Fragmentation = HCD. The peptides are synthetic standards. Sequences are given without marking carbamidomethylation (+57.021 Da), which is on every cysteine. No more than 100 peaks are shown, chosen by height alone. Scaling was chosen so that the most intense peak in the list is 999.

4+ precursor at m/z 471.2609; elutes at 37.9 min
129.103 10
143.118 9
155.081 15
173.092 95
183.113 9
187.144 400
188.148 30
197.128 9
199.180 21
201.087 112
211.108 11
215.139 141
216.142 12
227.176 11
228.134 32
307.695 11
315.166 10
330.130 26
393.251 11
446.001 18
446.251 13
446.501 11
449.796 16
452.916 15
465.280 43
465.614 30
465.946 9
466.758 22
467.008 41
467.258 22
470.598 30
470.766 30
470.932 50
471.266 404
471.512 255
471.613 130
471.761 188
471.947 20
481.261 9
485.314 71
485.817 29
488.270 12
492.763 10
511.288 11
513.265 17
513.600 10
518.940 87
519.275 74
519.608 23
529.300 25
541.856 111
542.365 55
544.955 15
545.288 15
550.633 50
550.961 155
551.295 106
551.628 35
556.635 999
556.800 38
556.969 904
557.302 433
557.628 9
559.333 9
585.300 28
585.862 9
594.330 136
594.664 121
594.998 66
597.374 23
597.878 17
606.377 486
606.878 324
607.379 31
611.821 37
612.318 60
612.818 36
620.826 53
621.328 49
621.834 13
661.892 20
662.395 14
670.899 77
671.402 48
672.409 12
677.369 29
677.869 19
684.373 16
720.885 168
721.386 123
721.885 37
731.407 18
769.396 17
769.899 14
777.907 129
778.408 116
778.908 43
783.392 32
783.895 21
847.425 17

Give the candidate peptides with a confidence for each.
* TLLNSIQHKYVFQYK (secure, 99%)

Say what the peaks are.
585.300  y4
684.373  y5
488.270  y7^2
556.800  y8^2
620.826  y9^2
677.369  y10^2
720.885  y11^2
777.907  y12^2
518.940  y12^3
556.635  y13^3
594.330  y14^3
446.001  y14^4
215.139  b2
529.300  b5
129.103  y1-18
211.108  y3-17^2
612.318  y9-17^2
769.396  y12-17^2
197.128  b2-18
511.288  b5-18
187.144  a2
466.758  precursor-18^4
467.008  precursor-17^4
199.180  internal LL-28
227.176  internal LL
228.134  internal LN
315.166  internal LNS
188.148  a2 13C
216.142  b2 13C
446.251  y14^4 13C
446.501  y14^4 13C2
467.258  precursor-17^4 13C
519.275  y12^3 13C
519.608  y12^3 13C2
556.969  y13^3 13C
557.302  y13^3 13C2
594.664  y14^3 13C
594.998  y14^3 13C2
612.818  y9-17^2 13C
621.328  y9^2 13C
621.834  y9^2 13C2
677.869  y10^2 13C
721.386  y11^2 13C
721.885  y11^2 13C2
769.899  y12-17^2 13C
778.408  y12^2 13C
778.908  y12^2 13C2